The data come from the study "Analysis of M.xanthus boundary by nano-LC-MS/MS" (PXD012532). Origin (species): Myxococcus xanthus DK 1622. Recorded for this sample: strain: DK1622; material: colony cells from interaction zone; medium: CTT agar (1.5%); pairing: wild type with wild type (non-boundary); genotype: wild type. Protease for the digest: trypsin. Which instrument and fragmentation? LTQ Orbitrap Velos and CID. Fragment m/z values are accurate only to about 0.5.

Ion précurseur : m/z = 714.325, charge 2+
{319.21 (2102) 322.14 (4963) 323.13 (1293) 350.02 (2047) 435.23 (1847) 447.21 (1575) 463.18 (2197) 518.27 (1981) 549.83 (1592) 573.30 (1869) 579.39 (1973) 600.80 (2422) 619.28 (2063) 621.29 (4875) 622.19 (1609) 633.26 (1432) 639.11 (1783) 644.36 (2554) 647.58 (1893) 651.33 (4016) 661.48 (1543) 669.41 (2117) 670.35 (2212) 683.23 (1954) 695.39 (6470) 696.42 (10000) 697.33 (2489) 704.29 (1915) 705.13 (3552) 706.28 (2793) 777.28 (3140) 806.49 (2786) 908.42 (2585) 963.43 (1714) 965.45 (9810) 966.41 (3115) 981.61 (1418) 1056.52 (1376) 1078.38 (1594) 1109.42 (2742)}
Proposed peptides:
* ADYIGMASTAQGKD	confident, 99%
Molecular formula: C59H94N16O23S | Theoretical neutral mass: 1426.6398 Da | Share of listed intensity explained: 56% | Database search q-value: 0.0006 | Protein: Electron transfer flavoprotein subunit alpha (etfA, Q1CZW7) | Location: 91-104 | Protein's organism: Myxococcus xanthus
Fragment matches: 319.21 [y3]; 322.14 [a3]; 350.02 [b3]; 435.23 [a4]; 447.21 [y4]; 463.18 [b4]; 518.27 [y5]; 619.28 [y6]; 621.29 [y12 2+]; 633.26 [b6-H2O]; 651.33 [b6]; 704.29 [b7-H2O]; 705.13 [precursor-H2O 2+]; 706.28 [y7]; 777.28 [y8]; 908.42 [y9]; 963.43 [b10-H2O]; 965.45 [y10]; 966.41 [y10 iso1]; 1078.38 [y11]; 1109.42 [b11]